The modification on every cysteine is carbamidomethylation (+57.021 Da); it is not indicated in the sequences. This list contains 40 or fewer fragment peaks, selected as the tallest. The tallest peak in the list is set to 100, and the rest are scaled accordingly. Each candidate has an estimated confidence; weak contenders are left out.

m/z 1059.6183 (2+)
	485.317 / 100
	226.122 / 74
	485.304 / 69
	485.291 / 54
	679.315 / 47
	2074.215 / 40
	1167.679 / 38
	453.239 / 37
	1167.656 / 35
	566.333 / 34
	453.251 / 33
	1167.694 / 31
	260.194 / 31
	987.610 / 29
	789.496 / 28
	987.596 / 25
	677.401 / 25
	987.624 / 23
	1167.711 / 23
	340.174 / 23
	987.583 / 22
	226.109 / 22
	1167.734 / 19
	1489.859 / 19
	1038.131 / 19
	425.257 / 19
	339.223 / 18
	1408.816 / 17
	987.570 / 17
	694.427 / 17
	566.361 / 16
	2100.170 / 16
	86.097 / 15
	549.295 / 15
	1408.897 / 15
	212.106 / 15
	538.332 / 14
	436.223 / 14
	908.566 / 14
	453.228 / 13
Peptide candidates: {"(carb)-TPGANIIKLPNISASIPQLK": "25%", "other": "75%"}
What each peak is: immonium L/I at 86.097, y2 at 260.194, y4 at 485.304, y19 2+ at 987.596, y11 at 1167.679

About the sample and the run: The specimen is from Streptomyces globisporus. Sample details: strain: M1 (rhizosphere isolate); material: mycelium (intracellular proteins); time: 3 days; extract: tryptic/Lys-C peptides of TCA-precipitated protein. The proteins underwent trypsin digestion. Spectrometer: TripleTOF 5600.